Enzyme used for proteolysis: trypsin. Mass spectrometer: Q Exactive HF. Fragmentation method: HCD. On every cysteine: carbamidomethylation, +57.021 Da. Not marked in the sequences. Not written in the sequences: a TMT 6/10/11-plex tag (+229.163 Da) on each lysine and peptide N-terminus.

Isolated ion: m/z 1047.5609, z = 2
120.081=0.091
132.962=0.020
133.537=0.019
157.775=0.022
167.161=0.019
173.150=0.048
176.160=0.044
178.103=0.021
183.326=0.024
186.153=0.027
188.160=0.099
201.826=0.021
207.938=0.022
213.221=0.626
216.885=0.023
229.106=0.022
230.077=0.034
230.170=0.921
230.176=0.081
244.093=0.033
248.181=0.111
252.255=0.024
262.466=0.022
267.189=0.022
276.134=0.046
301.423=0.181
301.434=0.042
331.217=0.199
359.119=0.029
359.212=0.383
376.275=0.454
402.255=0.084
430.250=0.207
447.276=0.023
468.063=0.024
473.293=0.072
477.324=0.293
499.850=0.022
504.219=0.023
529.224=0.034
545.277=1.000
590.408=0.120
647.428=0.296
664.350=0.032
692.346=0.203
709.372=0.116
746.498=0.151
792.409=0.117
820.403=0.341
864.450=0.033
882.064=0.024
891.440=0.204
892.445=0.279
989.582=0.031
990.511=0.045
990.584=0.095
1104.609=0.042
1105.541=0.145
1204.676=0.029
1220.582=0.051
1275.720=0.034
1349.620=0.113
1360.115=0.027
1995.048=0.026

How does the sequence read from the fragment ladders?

The precursor ion (m/z 1047.5609, charge 2+) has a neutral mass of 2093.107 Da.

y ladder as read from the C-terminus, with water plus a proton (19.018) as the base:
y1 376.275: +357.257 = K(+229.16)
y2 477.324: +101.049 = T
y3 590.408: +113.084 = L/I
y4 647.428: +57.020 = G
y5 746.498: +99.070 = V
y7 989.582: +243.084 = possibly D + Q, or E + N, or G + W (order not shown)
y8 1104.609: +115.027 = D
From: last y ion; to: whole peptide (MH+); difference: 989.51 = an unresolved gap

With a proton (1.007) as the starting point, the b ladder from the N-terminus reads:
b1 359.212: +358.205 = E with the terminal +229.16
b2 430.250: +71.038 = A
b3 545.277: +115.027 = D
b4 692.346: +147.069 = F
b5 820.403: +128.057 = Q
b6 891.440: +71.037 = A
b7 990.511: +99.071 = V
b8 1105.541: +115.030 = D

Combined: EADFQAVD[gap 243.084]VGLTK. These steps give only the mass of each gap. Each L may be isoleucine.

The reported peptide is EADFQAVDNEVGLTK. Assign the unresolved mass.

The gap of 243.084 is NE, calculated 243.086.
Peptide mass: 2093.105 Da (calculated).

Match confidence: 99%
Fragment ions:
- b3, 545.277
- intact tag, 230.170
- y1, 376.275
- b1, 359.212
- b5, 820.403
- y4, 647.428
- y2, 477.324
- b2, 430.250
- b6, 891.440
- b4, 692.346
- a1, 331.217
- y5, 746.498
- b8, 1105.541
- y3, 590.408
- a5, 792.409
- imm. F, 120.081
- a2, 402.255
- internal FQ, 276.134
- b7, 990.511
- y8, 1104.609
- internal DN, 230.077
- internal NE, 244.093
- a4, 664.350
- y7, 989.582
- internal DNE, 359.119